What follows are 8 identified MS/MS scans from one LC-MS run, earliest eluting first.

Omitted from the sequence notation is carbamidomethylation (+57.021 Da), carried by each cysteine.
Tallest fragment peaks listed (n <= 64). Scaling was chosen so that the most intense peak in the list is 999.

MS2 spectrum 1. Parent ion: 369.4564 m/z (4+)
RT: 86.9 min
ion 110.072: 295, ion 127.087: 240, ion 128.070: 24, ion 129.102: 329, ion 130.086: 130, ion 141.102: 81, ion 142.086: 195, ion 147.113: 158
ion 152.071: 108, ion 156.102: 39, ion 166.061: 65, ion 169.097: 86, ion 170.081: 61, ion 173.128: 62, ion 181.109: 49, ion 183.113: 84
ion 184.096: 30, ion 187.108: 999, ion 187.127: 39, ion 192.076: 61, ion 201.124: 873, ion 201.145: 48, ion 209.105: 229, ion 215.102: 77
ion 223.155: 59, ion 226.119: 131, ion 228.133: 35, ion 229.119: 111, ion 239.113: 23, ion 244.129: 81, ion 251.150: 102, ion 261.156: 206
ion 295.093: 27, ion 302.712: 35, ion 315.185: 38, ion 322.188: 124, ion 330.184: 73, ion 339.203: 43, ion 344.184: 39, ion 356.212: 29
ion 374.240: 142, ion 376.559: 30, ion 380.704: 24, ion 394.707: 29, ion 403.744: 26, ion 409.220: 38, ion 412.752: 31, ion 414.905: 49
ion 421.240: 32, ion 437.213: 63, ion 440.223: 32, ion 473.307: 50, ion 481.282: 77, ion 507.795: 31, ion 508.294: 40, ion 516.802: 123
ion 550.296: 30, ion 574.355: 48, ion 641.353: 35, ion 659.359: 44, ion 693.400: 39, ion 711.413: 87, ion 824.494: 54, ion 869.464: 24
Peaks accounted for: 147.113 is y1+ +K, 261.156 is y2+ +N, 374.240 is y3+ +I, 473.307 is y4+ +V, 574.355 is y5+ +T, 711.413 is y6+ +H, 356.212 is y6++, 824.494 is y7+ +I, 412.752 is y7++, 481.282 is y8++ +H, 516.802 is y9++ +A, 215.102 is b2+ +DV, 129.102 is y1-H2O+, 130.086 is y1-NH3+, 244.129 is y2-NH3+, 693.400 is y6-H2O+, 403.744 is y7-H2O++, 507.795 is y9-H2O++, 187.108 is a2+, 173.128 is int. TV-CO, 181.109 is int. AH-CO, 183.113 is int. TV-H2O, 201.124 is int. TV, 209.105 is int. AH, 223.155 is int. HI-CO, 228.133 is int. IN, 229.119 is int. DL, 239.113 is int. HT, 251.150 is int. HI, 322.188 is int. LAH, 437.213 is int. DLAH, 110.072 is H immonium, 508.294 is y9-H2O++ 13C
Possible identities: {"DVDLAHIHTVINK": "firm, 99%"}
Modified residues: none | Precursor mass error: +1.7 ppm | Measured neutral mass: 1473.796 Da | Stretches of unproven order: D1-V2, D3-L4

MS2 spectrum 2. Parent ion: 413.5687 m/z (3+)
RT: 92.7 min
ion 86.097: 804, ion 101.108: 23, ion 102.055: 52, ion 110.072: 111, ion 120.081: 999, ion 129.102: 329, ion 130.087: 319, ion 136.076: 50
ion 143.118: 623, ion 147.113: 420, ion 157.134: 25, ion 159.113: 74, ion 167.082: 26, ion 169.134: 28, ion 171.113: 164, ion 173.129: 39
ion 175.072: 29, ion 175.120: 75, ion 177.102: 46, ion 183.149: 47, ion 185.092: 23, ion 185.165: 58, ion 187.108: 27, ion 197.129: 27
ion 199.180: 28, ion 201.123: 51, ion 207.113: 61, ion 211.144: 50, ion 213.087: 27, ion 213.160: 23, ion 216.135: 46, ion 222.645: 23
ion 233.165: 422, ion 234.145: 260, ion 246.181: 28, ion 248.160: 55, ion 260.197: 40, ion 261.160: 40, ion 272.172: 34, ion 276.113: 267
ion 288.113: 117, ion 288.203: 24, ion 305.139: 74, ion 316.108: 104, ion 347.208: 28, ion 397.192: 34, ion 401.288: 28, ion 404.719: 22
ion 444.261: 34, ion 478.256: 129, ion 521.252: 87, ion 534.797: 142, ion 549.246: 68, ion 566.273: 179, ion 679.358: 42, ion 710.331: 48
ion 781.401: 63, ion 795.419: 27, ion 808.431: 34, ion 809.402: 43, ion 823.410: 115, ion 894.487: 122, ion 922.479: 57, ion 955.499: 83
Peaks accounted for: 147.113 is y1+ +K, 246.181 is y2+ +V, 347.208 is y6++, 808.431 is y7+ +D, 404.719 is y7++, 955.499 is y8+ +F, 478.256 is y8++, 534.797 is y9++ +I, 171.113 is b2+ +AV, 129.102 is y1-H2O+, 130.087 is y1-NH3+, 187.108 is y4-NH3++, 143.118 is a2+, 185.165 is int. VI-CO, 213.160 is int. VI, 233.165 is int. IF-CO, 261.160 is int. IF, 566.273 is int. FDRF, 86.097 is L/I immonium, 101.108 is K immonium, 120.081 is F immonium
Possible identities: {"AVIFDRFSGVK": "firm, 99%"}
Modified residues: none | Precursor mass error: +1.9 ppm | Measured neutral mass: 1237.684 Da | Stretches of unproven order: A1-V2, R6-G9

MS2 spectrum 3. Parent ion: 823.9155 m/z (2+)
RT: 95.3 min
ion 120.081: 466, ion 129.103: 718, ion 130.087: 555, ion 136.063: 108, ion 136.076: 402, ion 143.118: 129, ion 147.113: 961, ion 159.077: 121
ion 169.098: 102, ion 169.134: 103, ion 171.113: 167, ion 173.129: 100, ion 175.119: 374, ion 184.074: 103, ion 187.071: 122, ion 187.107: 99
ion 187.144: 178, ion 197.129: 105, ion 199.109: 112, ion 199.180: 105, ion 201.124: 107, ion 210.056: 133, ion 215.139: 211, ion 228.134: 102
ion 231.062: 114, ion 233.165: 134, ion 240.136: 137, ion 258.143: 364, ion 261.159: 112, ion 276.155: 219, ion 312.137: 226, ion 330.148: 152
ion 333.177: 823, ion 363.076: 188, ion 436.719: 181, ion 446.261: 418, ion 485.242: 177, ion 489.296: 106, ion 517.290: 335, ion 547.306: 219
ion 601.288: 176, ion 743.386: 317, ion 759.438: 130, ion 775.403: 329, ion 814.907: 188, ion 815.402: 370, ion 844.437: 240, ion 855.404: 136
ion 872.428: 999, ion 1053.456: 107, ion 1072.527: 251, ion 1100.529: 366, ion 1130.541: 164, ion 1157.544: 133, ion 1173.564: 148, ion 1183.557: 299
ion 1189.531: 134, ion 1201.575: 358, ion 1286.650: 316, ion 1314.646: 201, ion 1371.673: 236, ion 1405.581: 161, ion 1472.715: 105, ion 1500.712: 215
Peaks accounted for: 147.113 is y1+ +K, 276.155 is y2+ +E, 333.177 is y3+ +G, 446.261 is y4+ +L, 547.306 is y5+ +T, 775.403 is y7+ +PM, 1130.541 is y10+ +PEE, 517.290 is b4+, 743.386 is b6+ +PE, 872.428 is b7+ +E, 436.719 is b7++, 485.242 is b8++ +P, 1100.529 is b9+ +M, 1201.575 is b10+ +T, 601.288 is b10++, 1314.646 is b11+ +L, 1371.673 is b12+ +G, 1500.712 is b13+ +E, 129.103 is y1-H2O+, 130.087 is y1-NH3+, 258.143 is y2-H2O+, 1472.715 is y13-H2O+, 855.404 is b7-NH3+, 1183.557 is b10-H2O+, 489.296 is a4+, 844.437 is a7+, 1072.527 is a9+, 1286.650 is a11+, 814.907 is precursor-H2O++, 815.402 is precursor-NH3++, 143.118 is int. LG-CO, 159.077 is int. GE-CO, 171.113 is int. LG, 187.071 is int. GE, 187.144 is int. TL-CO, 197.129 is int. TL-H2O, 215.139 is int. TL, 312.137 is int. PMT-H2O, 330.148 is int. PMT, 120.081 is F immonium
Possible identities: {"RVNFPEEPMTLGEK": "firm, 99%"}
Modified residues: none | Precursor mass error: +1.9 ppm | Measured neutral mass: 1645.816 Da | Stretches of unproven order: R1-F4, P5-E6

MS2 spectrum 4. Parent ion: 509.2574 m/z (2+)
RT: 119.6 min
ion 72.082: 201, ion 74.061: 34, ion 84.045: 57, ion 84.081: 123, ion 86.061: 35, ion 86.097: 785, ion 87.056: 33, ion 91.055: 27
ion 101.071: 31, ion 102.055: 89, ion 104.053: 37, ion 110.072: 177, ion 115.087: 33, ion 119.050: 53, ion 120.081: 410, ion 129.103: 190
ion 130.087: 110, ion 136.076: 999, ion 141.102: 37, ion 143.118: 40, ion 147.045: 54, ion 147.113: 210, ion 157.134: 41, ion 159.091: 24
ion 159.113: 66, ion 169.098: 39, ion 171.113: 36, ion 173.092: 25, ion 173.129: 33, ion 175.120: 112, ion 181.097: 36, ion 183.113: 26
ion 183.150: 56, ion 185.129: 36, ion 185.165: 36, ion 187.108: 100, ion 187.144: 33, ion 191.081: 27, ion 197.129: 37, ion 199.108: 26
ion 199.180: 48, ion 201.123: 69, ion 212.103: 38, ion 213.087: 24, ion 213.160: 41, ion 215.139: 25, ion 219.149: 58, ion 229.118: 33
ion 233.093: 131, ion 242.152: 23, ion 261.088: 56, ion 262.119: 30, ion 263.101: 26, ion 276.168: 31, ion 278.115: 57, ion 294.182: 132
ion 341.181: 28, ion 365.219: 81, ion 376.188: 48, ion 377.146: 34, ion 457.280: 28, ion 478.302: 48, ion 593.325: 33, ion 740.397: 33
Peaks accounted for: 147.113 is y1+ +K, 294.182 is y2+ +F, 365.219 is y3+ +A, 478.302 is y4+ +L, 593.325 is y5+ +D, 740.397 is y6+ +F, 278.115 is b2+ +YN, 129.103 is y1-H2O+, 130.087 is y1-NH3+, 261.088 is b2-NH3+, 157.134 is int. LA-CO, 185.129 is int. LA, 201.123 is int. DL-CO, 229.118 is int. DL, 262.119 is int. NF, 263.101 is int. FD, 376.188 is int. FDL, 377.146 is int. NFD, 84.081 is K-NH3 immonium, 86.097 is L/I immonium, 87.056 is N immonium, 120.081 is F immonium, 136.076 is Y immonium
Possible identities: {"YNFDLAFK": "firm, 99%"}
Modified residues: none | Precursor mass error: +3.5 ppm | Measured neutral mass: 1016.500 Da | Stretches of unproven order: Y1-N2

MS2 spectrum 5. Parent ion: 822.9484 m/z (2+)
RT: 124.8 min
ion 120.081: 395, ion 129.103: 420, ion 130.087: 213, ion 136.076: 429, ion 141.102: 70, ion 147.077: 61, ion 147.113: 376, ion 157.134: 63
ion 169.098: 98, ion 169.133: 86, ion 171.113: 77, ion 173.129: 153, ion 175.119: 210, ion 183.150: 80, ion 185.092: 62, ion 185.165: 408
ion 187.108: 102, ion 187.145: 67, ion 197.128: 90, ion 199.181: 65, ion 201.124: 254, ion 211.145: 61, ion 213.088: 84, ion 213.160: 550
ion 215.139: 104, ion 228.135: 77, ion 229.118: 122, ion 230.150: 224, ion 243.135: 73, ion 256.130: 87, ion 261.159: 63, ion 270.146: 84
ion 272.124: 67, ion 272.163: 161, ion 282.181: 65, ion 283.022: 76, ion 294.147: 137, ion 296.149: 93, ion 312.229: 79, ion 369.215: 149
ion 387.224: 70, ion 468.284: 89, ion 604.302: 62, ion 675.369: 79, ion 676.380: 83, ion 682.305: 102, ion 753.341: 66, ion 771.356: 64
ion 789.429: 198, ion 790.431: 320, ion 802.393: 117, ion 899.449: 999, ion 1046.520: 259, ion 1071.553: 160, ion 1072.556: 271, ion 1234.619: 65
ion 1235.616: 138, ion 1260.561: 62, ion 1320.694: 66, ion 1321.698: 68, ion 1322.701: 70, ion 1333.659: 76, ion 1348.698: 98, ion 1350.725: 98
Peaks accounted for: 147.113 is y1+ +K, 604.302 is y5+, 802.393 is y7+ +PT, 899.449 is y8+ +P, 1046.520 is y9+ +F, 1333.659 is y12+ +SSL, 213.160 is b2+ +VI, 312.229 is b3+ +V, 129.103 is y1-H2O+, 130.087 is y1-NH3+, 201.124 is y2-NH3+, 468.284 is b5-H2O+, 185.165 is a2+, 387.224 is int. IVSS, 682.305 is int. PPTEQE, 120.081 is F immonium
Possible identities: {"VIVSSLFPPTEQEAK": "firm, 99%"}
Modified residues: none | Precursor mass error: +3.2 ppm | Measured neutral mass: 1643.882 Da | Stretches of unproven order: V1-I2, S4-L6, P9-T10, E11-A14

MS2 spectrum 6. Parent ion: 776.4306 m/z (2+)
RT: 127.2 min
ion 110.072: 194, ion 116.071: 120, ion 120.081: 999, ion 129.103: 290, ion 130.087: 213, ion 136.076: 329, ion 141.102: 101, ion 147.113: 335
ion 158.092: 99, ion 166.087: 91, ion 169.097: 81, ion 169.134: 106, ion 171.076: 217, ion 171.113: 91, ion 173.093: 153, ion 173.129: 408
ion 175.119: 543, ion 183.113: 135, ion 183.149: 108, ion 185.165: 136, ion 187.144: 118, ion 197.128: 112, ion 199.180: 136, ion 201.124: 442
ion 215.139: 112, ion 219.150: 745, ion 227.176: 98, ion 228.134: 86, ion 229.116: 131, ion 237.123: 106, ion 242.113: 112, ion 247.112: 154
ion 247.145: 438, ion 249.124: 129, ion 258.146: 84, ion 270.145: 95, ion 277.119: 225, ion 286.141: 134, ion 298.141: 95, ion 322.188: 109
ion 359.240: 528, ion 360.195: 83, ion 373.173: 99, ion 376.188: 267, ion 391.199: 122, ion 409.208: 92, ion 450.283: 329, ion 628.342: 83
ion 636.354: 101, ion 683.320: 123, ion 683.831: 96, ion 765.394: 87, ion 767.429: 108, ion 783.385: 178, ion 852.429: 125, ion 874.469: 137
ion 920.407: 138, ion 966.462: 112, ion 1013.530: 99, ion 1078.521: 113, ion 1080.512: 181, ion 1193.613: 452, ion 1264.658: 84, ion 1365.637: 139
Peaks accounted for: 175.119 is y1+ +R, 359.240 is y3+ +AL, 874.469 is y8+, 409.208 is b4+, 1193.613 is b11+, 1264.658 is b12+ +A, 158.092 is y1-NH3+, 1013.530 is y9-NH3+, 391.199 is b4-H2O+, 767.429 is precursor-H2O++
Possible identities: {"(pyro)-QPLSIRTEAVDALR": "good, 90%"}
Modified residues: cyclisation to pyroglutamate on the N-terminus | Precursor mass error: +3.2 ppm | Measured neutral mass: 1550.847 Da | Stretches of unproven order: Q1-S4, I5-R6, T7-D11

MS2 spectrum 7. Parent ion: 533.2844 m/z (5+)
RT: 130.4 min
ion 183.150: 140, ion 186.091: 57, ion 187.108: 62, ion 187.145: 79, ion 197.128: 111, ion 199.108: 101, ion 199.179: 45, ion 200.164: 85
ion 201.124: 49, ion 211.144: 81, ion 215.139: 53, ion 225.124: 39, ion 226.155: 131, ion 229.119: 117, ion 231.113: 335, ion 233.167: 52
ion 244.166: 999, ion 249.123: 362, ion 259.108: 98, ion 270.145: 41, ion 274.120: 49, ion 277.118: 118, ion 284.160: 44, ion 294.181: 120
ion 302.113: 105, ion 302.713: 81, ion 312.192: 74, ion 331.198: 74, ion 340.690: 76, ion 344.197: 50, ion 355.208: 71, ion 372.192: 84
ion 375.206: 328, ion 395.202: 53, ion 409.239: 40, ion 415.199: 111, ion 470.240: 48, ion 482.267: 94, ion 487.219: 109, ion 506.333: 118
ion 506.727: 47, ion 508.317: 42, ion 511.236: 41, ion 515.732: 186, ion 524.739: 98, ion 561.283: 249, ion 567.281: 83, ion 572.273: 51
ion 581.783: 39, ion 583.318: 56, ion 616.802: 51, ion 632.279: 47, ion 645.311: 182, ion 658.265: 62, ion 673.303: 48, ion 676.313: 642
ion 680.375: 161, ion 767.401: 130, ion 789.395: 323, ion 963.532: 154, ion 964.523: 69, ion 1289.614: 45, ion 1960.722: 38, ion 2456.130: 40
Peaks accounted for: 355.208 is y3+ +HAK, 470.240 is y4+ +D, 583.318 is y5+ +L, 680.375 is y6+ +P, 340.690 is y6++, 767.401 is y7+ +S, 963.532 is y9+ +PV, 482.267 is y9++, 229.119 is b2+ +ID, 632.279 is b5+ +EHH, 249.123 is b6+++ +L, 524.739 is b9++ +ESS, 616.802 is b11++ +LA, 1289.614 is b12+ +G, 645.311 is b12++, 375.206 is y7-H2O++, 515.732 is b9-H2O++, 572.273 is b10-H2O++, 201.124 is a2+, 284.160 is int. PVS, 294.181 is int. PTL-H2O, 312.192 is int. PTL, 508.317 is int. PTLPV
Possible identities: {"IDEHHLESSLAGVPTLPVSPLDHAK": "firm, 99%"}
Modified residues: none | Precursor mass error: +3.5 ppm | Measured neutral mass: 2661.386 Da | Stretches of unproven order: I1-D2, E3-H5, E7-S9, L10-A11, V13-L16, P17-V18, H23-K25

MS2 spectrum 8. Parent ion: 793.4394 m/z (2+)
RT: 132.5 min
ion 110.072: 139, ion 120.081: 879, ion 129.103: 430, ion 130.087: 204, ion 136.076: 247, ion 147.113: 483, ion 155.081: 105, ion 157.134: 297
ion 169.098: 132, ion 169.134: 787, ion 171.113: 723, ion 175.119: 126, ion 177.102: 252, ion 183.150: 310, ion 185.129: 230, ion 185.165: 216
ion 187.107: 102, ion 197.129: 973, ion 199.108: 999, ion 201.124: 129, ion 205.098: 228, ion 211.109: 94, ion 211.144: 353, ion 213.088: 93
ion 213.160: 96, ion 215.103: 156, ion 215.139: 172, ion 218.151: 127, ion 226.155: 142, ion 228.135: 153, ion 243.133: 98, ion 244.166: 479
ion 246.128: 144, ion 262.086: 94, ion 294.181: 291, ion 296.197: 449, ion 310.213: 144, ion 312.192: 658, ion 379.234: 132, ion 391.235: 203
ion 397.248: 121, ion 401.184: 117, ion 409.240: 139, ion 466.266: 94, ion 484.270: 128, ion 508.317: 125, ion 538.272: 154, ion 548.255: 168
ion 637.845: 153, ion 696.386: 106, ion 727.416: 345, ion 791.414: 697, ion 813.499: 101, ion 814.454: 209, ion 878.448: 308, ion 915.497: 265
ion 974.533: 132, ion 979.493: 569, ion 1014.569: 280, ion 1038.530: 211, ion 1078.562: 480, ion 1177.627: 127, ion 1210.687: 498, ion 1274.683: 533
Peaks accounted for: 147.113 is y1+ +K, 244.166 is y2+ +P, 391.235 is y3+ +F, 538.272 is y4+ +M(ox), 791.414 is y7+ +PGV, 878.448 is y8+ +S, 979.493 is y9+ +T, 1078.562 is y10+ +V, 1177.627 is y11+ +V, 1274.683 is y12+ +P, 637.845 is y12++, 199.108 is b2+ +TP, 312.192 is b3+ +L, 508.317 is b5+ +PV, 129.103 is y1-H2O+, 130.087 is y1-NH3+, 226.155 is y2-H2O+, 727.416 is y7-CH4SO+, 915.497 is y9-CH4SO+, 1014.569 is y10-CH4SO+, 1210.687 is y12-CH4SO+, 294.181 is b3-H2O+, 171.113 is a2+, 155.081 is int. PG, 169.134 is int. PV-CO, 183.150 is int. PL-CO, 197.129 is int. PV, 201.124 is int. VT, 211.144 is int. PL, 296.197 is int. PVV, 310.213 is int. LPV, 397.248 is int. PVVT, 401.184 is int. PGVM(ox), 548.255 is int. PGVM(ox)F, 120.081 is F immonium
Possible identities: {"TPLPVVTSPGVM(ox)FPK": "firm, 99%"}
Modified residues: oxidation on M12 | Precursor mass error: +3.6 ppm | Measured neutral mass: 1584.864 Da | Stretches of unproven order: T1-P2, P9-V11

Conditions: The study covers Caenorhabditis elegans and Homo sapiens. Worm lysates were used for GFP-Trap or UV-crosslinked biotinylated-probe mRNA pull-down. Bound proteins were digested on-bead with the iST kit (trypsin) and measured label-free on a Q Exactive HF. Enzymatic digestion was performed using trypsin. MS instrument: Q Exactive HF | fragmentation: HCD.